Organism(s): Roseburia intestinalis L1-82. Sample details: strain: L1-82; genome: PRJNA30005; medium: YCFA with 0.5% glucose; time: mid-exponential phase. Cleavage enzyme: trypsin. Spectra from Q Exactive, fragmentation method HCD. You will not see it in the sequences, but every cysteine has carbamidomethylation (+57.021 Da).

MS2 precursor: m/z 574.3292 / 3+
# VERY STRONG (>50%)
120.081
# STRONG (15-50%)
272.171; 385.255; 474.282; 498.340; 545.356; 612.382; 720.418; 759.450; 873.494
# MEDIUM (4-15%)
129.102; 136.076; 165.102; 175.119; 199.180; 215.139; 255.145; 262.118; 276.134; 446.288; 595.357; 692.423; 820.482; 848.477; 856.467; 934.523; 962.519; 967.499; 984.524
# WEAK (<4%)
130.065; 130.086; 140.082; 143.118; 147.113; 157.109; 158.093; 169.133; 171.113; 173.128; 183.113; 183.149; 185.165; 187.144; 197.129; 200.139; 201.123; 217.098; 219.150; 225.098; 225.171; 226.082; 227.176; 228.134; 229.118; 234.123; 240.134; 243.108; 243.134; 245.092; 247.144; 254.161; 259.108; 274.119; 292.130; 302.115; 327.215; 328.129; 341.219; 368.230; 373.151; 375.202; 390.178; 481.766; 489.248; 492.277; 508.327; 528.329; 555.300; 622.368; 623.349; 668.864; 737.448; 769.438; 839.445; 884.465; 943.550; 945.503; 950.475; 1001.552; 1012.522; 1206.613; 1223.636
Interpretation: RIGFVFQNFNLLPR - 99%
Modified residues: none; Matched intensity: 76%; Measured neutral mass: 1719.966 Da
Peak labels: {"120.08": "F immonium", "143.12": "int IG-CO", "157.11": "y1-H2O", "158.09": "y1-NH3", "171.11": "int IG", "175.12": "y1", "199.18": "int LL-CO", "200.14": "int NL-CO", "219.15": "int FV-CO", "227.18": "int LL", "228.13": "int NL", "234.12": "int NF-CO", "243.11": "int QN", "247.14": "int FV", "254.16": "y2-H2O", "255.15": "y2-NH3", "262.12": "int NF", "272.17": "y2", "276.13": "int FQ", "327.22": "b3", "341.22": "int NLL", "368.23": "y3-NH3", "375.20": "int VFQ", "385.26": "y3", "390.18": "int FQN", "446.29": "a4", "474.28": "b4", "481.77": "b8^2", "489.25": "int VFQN", "498.34": "y4", "555.30": "b9^2", "595.36": "y5-NH3", "612.38": "y5", "668.86": "b11^2", "692.42": "a6", "720.42": "b6", "759.45": "y6", "820.48": "a7", "848.48": "b7", "856.47": "y7-NH3", "873.49": "y7", "934.52": "a8", "962.52": "b8", "984.52": "y8-NH3", "1001.55": "y8", "1206.61": "b10-NH3", "1223.64": "b10"}